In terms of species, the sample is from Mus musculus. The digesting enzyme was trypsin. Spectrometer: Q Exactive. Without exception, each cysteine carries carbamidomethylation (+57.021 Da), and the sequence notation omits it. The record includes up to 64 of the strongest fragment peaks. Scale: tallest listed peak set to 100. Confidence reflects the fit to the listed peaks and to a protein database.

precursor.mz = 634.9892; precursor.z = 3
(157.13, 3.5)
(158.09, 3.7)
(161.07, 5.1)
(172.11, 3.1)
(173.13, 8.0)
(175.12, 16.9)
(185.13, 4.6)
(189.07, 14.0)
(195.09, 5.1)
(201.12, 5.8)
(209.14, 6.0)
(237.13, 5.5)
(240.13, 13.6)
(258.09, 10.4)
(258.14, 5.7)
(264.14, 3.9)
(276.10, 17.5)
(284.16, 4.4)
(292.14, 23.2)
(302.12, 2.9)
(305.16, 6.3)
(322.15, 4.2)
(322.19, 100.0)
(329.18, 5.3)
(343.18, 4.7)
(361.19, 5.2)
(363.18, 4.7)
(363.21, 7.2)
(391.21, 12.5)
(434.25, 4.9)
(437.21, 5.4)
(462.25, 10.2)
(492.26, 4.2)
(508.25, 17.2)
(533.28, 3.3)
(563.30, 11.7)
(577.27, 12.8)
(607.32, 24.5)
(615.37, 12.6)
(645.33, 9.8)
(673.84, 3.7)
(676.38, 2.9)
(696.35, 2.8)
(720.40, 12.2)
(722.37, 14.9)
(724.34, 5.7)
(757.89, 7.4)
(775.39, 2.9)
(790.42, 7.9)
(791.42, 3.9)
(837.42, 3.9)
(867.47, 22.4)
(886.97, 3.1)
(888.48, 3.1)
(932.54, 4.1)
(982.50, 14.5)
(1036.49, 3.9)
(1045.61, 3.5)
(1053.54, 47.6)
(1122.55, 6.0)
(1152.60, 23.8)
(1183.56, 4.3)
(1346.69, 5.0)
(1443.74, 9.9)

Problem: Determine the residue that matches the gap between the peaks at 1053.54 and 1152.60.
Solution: The difference is 99.06, which corresponds to valine (V), residue mass 99.07.

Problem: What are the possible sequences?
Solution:
#1 MGSLAPGHVADFLVADFR, very strong, 99%

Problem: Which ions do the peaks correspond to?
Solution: {"175.12": "y1", "322.19": "y2", "437.21": "y3", "508.25": "y4", "607.32": "y5", "720.40": "y6", "867.47": "y7", "982.50": "y8", "1053.54": "y9", "1152.60": "y10", "645.33": "y11^2+", "1346.69": "y12", "673.84": "y12^2+", "1443.74": "y13", "722.37": "y13^2+", "757.89": "y14^2+", "189.07": "b2", "276.10": "b3", "1036.49": "b11", "1183.56": "b12", "158.09": "y1-NH3", "305.16": "y2-NH3", "258.09": "b3-H2O", "161.07": "a2", "157.13": "internal LA-CO", "173.13": "internal SL-CO", "185.13": "internal LA", "195.09": "internal GH", "201.12": "internal SL", "209.14": "internal HV-CO", "237.13": "internal HV", "240.13": "internal GSL-H2O", "258.14": "internal GSL", "292.14": "internal PGH", "329.18": "internal GSLA", "363.18": "internal APGH", "391.21": "internal PGHV", "462.25": "internal PGHVA", "577.27": "internal PGHVAD"}

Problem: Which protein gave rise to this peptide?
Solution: Ketohexokinase (Khk, P97328), residues 60 to 77.

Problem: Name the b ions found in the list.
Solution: b2, b3, b11 and b12.

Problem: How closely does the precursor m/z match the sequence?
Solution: The calculated value is m/z 634.9892, and the resulting error is 0.0 ppm.

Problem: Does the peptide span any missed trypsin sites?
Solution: There are none.